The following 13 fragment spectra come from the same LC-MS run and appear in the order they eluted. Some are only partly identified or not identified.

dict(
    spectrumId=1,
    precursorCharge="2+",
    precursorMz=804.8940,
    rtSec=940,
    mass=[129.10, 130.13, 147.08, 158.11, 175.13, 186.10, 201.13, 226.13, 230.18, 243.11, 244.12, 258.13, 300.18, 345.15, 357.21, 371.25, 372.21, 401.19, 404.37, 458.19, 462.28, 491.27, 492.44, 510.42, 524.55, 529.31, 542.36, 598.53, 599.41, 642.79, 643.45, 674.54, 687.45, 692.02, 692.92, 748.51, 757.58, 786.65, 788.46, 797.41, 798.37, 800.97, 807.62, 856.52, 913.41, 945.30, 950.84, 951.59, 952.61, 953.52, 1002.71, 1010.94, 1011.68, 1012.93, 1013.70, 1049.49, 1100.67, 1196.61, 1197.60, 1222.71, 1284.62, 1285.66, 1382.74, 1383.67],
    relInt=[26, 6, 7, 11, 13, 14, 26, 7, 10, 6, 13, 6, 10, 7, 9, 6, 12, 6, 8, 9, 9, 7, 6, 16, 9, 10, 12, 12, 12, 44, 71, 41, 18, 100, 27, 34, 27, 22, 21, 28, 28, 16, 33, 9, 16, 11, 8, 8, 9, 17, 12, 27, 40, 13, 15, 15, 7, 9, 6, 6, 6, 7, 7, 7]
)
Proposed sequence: no reliable match
Precursor neutral mass: 1607.773 Da

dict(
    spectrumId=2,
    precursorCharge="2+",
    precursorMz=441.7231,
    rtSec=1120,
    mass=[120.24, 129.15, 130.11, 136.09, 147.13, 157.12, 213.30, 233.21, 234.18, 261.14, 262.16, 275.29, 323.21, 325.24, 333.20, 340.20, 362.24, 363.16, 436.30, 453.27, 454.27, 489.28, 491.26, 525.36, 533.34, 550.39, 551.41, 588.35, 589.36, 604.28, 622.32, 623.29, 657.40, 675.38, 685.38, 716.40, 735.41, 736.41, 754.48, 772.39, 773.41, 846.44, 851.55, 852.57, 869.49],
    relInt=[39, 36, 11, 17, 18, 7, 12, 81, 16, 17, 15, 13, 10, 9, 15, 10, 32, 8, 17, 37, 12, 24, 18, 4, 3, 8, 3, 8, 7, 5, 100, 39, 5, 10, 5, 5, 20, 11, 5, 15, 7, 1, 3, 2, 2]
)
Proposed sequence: FIMESGAK
ID confidence: 0.98
Elemental formula: C39H63N9O12S | Bond coverage: 6 of 7 | From protein: Small ribosomal subunit protein uS3 (Rps3, P62908) | Precursor neutral mass: 881.432 Da
Peak identities:
ion	m/z
y6	622.32
a2	233.21
y6 isotope	623.29
y1-H2O	129.15
y4	362.24
y7	735.41
y1	147.13
y5	491.26
b2	261.14
y3	275.29
b7	736.41
y4 isotope	363.16
y6-H2O	604.28

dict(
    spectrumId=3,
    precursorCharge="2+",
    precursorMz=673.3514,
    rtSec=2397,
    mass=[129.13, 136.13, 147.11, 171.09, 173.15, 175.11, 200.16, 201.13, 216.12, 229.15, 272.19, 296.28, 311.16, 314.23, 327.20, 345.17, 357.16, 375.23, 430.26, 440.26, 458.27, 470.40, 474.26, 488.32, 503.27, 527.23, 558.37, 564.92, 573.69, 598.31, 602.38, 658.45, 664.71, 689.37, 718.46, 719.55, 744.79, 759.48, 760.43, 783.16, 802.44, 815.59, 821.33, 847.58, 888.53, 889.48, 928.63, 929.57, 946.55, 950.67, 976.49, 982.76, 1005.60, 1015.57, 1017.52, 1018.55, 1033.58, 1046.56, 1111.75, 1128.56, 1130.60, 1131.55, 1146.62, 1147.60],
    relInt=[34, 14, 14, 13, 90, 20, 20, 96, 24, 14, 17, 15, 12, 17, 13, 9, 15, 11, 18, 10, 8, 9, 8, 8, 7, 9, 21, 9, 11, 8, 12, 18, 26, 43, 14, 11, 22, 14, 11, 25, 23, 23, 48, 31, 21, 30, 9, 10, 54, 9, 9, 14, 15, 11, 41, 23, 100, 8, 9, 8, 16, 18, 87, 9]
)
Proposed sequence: NTIEETGILAER
ID confidence: 0.90
Elemental formula: C56H96N16O22 | Bond coverage: 8 of 11 | From protein: Laminin subunit gamma-1 (Lamc1, P02468) | Precursor neutral mass: 1344.688 Da
Peak identities:
ion	m/z
y9	1017.52
b2	216.12
y9 isotope	1018.55
y8	888.53
y1	175.11
y6	658.45
a4	430.26
y10	1130.60
y3-H2O	357.16
y7	759.48
b3-H2O	311.16
y3	375.23
b4-H2O	440.26
y4	488.32
b4	458.27

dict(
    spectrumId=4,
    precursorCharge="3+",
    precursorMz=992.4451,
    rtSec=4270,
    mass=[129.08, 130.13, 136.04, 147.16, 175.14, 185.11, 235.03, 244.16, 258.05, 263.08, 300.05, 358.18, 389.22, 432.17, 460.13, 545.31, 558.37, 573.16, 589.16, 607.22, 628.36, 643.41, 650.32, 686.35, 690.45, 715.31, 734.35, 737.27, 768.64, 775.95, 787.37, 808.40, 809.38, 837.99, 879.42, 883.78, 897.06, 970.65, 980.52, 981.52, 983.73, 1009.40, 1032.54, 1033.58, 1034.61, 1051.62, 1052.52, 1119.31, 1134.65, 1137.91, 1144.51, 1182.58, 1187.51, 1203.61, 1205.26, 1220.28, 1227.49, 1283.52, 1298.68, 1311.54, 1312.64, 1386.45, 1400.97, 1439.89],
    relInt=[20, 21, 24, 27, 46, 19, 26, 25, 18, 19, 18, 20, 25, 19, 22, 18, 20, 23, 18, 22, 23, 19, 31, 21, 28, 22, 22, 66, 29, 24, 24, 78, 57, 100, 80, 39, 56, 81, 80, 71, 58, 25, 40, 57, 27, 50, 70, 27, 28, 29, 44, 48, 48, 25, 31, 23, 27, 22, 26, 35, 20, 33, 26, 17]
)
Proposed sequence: unassigned
Precursor neutral mass: 2974.313 Da

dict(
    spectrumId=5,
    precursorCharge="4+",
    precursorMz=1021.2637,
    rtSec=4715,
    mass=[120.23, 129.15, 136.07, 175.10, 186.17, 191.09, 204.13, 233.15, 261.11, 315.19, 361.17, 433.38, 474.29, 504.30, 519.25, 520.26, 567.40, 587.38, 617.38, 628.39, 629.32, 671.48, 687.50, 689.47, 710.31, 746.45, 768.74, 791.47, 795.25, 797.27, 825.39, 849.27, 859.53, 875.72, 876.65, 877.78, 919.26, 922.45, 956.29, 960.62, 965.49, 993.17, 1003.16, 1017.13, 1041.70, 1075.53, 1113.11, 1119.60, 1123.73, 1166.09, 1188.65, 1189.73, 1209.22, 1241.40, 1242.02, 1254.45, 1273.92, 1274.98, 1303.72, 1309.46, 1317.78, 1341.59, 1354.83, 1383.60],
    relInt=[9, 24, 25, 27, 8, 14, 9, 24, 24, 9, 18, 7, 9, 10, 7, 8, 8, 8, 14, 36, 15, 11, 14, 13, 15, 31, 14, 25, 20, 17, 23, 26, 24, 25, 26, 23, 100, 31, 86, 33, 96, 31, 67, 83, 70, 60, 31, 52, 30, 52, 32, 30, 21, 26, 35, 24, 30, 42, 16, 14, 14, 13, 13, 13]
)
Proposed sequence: no peptide assigned
Precursor neutral mass: 4081.026 Da

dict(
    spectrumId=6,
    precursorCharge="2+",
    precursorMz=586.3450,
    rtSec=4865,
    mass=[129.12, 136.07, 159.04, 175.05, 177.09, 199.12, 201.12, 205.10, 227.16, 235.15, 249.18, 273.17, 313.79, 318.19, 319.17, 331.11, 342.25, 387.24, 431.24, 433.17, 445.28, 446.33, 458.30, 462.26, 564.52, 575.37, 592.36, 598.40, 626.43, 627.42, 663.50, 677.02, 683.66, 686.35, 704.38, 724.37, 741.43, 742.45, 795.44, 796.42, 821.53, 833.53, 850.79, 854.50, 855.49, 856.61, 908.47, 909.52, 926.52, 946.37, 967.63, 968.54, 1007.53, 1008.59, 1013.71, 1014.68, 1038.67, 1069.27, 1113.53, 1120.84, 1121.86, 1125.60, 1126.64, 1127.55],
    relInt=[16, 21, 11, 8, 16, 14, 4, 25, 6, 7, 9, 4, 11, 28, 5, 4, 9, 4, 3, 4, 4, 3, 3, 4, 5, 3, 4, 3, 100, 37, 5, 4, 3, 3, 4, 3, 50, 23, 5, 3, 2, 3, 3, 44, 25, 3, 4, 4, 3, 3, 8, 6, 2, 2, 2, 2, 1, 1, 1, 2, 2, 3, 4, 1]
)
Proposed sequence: no confident match
Precursor neutral mass: 1170.675 Da

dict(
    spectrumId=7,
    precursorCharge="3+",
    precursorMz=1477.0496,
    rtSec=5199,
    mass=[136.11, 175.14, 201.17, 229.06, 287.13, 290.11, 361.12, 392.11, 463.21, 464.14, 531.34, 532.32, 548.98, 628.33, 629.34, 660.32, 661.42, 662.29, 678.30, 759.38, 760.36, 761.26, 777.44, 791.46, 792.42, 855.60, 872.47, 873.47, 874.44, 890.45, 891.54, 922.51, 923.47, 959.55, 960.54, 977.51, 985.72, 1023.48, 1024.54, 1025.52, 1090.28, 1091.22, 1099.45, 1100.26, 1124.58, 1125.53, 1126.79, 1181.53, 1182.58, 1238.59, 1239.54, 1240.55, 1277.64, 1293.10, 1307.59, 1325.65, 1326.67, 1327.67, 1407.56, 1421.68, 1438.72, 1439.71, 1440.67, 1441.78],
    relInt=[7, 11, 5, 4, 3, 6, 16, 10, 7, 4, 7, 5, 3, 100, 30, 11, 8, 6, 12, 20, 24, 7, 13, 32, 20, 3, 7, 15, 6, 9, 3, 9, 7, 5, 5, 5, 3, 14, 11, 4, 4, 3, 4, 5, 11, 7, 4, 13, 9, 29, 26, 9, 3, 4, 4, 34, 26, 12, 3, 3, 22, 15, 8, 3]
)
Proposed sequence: unidentified
Precursor neutral mass: 4428.127 Da

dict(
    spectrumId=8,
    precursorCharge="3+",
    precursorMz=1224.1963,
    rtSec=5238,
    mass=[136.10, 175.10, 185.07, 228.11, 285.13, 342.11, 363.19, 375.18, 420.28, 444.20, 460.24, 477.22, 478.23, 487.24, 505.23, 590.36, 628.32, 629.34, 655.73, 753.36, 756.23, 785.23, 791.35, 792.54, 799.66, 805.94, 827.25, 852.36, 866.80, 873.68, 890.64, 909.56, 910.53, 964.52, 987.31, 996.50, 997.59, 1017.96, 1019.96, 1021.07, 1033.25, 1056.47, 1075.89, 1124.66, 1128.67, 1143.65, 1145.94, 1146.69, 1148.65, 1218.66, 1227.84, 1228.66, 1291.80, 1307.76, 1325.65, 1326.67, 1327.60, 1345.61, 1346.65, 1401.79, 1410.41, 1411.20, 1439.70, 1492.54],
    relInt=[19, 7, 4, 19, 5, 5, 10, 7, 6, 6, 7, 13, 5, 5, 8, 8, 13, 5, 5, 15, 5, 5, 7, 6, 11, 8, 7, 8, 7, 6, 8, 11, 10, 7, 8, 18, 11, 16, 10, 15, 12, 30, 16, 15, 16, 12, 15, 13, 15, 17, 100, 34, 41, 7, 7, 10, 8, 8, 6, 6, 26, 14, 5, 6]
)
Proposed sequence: unassigned
Precursor neutral mass: 3669.567 Da

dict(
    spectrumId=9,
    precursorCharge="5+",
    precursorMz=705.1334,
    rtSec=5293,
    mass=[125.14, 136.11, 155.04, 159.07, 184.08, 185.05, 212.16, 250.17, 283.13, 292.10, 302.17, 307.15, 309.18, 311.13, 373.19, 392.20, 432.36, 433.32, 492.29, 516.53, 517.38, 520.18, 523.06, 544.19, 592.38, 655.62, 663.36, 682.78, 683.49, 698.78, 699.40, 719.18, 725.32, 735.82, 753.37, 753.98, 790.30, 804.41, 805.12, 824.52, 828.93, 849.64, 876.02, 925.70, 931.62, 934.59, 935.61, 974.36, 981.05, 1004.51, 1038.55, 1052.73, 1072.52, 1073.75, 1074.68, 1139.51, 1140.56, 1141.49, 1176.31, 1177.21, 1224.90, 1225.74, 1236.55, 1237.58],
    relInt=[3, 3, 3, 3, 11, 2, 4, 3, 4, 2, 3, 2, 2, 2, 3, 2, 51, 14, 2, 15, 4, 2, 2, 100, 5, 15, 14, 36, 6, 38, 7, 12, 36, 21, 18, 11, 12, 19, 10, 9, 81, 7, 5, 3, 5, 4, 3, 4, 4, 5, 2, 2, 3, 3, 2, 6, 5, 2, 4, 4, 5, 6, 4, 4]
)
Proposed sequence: unknown
Precursor neutral mass: 3520.631 Da

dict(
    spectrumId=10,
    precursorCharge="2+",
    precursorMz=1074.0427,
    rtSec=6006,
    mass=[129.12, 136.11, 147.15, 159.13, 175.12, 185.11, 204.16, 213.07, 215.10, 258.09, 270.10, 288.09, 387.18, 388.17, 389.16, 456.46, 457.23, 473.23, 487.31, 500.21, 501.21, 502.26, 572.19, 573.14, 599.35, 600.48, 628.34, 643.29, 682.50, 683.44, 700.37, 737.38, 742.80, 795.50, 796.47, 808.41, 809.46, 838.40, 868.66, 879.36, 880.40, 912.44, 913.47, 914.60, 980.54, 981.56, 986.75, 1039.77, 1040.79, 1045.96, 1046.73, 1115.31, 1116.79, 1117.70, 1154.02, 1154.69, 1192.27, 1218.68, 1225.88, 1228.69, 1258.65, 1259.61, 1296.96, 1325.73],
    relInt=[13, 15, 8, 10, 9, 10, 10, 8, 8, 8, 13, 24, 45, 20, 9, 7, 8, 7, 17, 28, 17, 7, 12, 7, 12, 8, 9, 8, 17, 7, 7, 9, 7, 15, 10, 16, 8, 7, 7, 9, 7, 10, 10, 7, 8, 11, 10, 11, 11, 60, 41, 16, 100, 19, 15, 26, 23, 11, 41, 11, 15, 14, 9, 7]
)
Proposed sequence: no reliable match
Precursor neutral mass: 2146.071 Da

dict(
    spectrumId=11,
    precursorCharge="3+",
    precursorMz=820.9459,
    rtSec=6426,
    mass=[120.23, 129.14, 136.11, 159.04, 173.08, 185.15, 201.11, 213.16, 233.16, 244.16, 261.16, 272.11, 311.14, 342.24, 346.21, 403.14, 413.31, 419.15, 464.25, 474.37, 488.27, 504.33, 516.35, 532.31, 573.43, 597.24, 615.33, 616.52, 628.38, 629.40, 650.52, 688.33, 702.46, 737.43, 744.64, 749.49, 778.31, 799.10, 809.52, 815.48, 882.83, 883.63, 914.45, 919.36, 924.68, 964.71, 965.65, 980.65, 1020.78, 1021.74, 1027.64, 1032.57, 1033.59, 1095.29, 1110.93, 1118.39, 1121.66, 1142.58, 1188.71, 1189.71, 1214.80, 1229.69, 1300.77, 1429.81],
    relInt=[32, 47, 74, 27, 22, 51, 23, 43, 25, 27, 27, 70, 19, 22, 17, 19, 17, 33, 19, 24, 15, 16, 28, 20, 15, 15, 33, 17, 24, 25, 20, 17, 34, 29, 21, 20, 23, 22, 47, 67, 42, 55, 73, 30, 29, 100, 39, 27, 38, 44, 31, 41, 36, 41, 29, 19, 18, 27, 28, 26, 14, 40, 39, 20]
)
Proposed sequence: no peptide assigned
Precursor neutral mass: 2459.816 Da

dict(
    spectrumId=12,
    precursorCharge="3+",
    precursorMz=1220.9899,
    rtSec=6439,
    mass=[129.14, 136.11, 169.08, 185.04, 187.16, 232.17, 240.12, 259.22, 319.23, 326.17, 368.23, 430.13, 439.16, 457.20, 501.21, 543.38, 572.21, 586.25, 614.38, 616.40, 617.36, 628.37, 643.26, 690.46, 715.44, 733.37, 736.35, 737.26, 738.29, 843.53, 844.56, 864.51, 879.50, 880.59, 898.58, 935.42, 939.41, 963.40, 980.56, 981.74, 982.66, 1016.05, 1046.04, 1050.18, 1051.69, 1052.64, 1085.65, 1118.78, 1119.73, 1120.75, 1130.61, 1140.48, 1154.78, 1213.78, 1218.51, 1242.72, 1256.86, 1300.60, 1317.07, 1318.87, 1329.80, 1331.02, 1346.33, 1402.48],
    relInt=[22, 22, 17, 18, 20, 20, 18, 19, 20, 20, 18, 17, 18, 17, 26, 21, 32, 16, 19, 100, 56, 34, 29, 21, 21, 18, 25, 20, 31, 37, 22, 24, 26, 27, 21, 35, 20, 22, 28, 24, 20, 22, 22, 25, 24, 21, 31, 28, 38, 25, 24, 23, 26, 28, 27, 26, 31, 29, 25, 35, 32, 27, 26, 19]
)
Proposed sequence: no reliable match
Precursor neutral mass: 3659.948 Da

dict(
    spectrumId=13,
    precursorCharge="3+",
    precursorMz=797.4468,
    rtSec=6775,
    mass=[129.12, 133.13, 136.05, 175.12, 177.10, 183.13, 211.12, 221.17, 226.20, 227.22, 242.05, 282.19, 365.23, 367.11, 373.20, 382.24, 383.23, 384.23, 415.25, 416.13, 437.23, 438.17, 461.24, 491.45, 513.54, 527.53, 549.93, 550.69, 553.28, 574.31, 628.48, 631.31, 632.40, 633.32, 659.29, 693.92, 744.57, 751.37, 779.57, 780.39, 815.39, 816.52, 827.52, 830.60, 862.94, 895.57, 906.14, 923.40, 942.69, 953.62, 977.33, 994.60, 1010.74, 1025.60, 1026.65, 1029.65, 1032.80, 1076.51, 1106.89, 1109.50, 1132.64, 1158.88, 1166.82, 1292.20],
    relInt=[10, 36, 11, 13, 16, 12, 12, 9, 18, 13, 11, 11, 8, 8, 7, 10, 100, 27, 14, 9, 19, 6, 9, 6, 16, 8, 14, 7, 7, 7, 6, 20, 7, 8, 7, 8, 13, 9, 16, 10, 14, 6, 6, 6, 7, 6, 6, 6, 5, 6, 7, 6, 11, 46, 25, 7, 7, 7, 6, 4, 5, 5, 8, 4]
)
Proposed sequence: ARLVSQEHLLLSSPEALRQSR
ID confidence: 0.60
Next best: none of these (0.40)
Precursor neutral mass: 2389.319 Da
Peak identities:
ion	m/z
b10+++	383.23
y18++	1025.60
b11++	631.31
y1	175.12
b2-NH3	211.12
b8++	461.24
b5	527.53
y3-NH3	373.20
y5	659.29
b10++	574.31

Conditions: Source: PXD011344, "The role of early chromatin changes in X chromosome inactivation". The biological source of the sample is Mus musculus. Nuclear extracts, anti-FLAG M2 magnetic bead IP, on-bead trypsin/LysC digestion, C18 StageTip desalting; nano-LC on 50 cm C18 column, 100 min gradient, Orbitrap Fusion with HCD fragmentation and ion trap MS2; label-free quantification. Sample conditions: strain: TX1072 female embryonic stem cell line or derived clone; material: embryonic stem cell nuclear extract; extract: anti-FLAG immunoprecipitation, on-bead digest. The protease used was trypsin. The fragmentation method was HCD, and the measurements were made on Orbitrap Fusion. Fragments were measured at unit resolution, so match them within 0.5 m/z.